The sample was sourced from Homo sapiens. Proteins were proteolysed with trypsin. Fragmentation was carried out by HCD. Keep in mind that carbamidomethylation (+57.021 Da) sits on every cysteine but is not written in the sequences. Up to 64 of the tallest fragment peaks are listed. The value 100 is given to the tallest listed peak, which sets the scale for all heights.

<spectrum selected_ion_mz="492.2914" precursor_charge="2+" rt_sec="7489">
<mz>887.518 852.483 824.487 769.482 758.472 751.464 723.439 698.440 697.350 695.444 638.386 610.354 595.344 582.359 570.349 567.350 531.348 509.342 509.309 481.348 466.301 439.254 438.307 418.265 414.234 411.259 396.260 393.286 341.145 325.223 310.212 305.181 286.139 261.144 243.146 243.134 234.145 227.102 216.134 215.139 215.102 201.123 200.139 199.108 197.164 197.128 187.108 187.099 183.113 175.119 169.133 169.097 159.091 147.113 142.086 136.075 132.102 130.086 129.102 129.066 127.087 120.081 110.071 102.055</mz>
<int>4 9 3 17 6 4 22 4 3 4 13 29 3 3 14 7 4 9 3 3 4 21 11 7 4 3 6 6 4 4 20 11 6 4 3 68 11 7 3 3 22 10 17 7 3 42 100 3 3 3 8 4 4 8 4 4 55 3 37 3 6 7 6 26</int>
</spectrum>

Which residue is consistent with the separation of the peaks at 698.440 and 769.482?
The match is alanine (A): gap 71.042, residue mass 71.037.

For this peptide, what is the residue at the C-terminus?
Residue: leucine or isoleucine (L/I).

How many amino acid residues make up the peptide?
Residues: 9.

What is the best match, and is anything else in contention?
#1 DVAKPVIEL	99%

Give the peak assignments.
- 102.055: immonium E
- 132.102: y1
- 169.133: internal PV-CO
- 187.108: a2
- 197.128: internal PV
- 199.108: b4-NH3^2+
- 200.139: internal AK
- 215.102: b2
- 243.134: y2-H2O
- 261.144: y2
- 286.139: b3
- 310.212: internal PVI
- 325.223: internal KPV
- 396.260: internal VAKP
- 414.234: b4
- 438.307: internal KPVI
- 439.254: internal PVIE
- 570.349: y5
- 582.359: a6
- 610.354: b6
- 695.444: a7
- 698.440: y6
- 723.439: b7
- 751.464: y7-H2O
- 769.482: y7
- 824.487: a8
- 852.483: b8

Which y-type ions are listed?
y1, y2, y5, y6 and y7.

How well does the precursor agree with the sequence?
The error is -1.7 ppm, given a calculated m/z of 492.2922.